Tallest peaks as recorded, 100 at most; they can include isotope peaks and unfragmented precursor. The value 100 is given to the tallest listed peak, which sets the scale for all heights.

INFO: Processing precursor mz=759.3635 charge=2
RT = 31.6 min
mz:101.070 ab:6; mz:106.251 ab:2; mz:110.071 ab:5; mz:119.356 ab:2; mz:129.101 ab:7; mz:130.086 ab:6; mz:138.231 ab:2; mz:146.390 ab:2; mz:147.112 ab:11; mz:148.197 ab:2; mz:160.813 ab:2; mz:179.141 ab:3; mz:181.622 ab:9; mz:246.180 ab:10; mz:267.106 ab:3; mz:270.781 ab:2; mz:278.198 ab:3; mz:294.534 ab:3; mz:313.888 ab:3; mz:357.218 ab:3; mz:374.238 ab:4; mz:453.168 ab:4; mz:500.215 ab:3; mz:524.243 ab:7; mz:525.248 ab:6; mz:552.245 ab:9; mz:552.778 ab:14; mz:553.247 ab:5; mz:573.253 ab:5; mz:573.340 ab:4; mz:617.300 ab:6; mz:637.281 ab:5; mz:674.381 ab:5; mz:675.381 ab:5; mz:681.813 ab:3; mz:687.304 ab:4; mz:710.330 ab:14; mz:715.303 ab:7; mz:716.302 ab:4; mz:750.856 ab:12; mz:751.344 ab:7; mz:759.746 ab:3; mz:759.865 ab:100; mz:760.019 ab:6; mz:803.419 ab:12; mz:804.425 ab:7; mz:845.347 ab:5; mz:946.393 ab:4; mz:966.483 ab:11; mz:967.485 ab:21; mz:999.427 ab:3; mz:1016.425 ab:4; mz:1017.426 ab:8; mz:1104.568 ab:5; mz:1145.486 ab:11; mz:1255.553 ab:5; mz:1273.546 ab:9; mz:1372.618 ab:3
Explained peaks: 147.112 [y1 +K], 246.180 [y2 +V], 374.238 [y3 +Q], 573.340 [y5 +AQ], 674.381 [y6 +T], 803.419 [y7 +E], 966.483 [y8 +Y], 552.245 [b5], 715.303 [b6 +Y], 1016.425 [b9 +ETA], 130.086 [y1-NH3], 129.101 [a2], 524.243 [a5], 687.304 [a6], 750.856 [prec-NH3^2+], 453.168 [internal GEEH], 101.070 [Q immonium], 110.071 [H immonium], 553.247 [b5 M+1], 675.381 [y6 M+1], 716.302 [b6 M+1], 804.425 [y7 M+1]
Match: VGEEHYETAQQVK
Reliability: high, 99%
Monoisotopic mass: 1516.7158 Da | Error: -2.2 ppm | Backbone bonds with an ion: 8 of 12 | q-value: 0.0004 | Measured neutral mass: 1516.712 Da

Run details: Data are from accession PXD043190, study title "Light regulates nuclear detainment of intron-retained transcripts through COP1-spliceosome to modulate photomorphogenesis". organism=Arabidopsis thaliana. Sample conditions: genotype: DCS2 overexpression (YFP tag); treatment: immunoprecipitation bait DCS2 (YFP tag). Cleaved with trypsin. For these measurements the instrument was Orbitrap Fusion and fragmentation was done by HCD.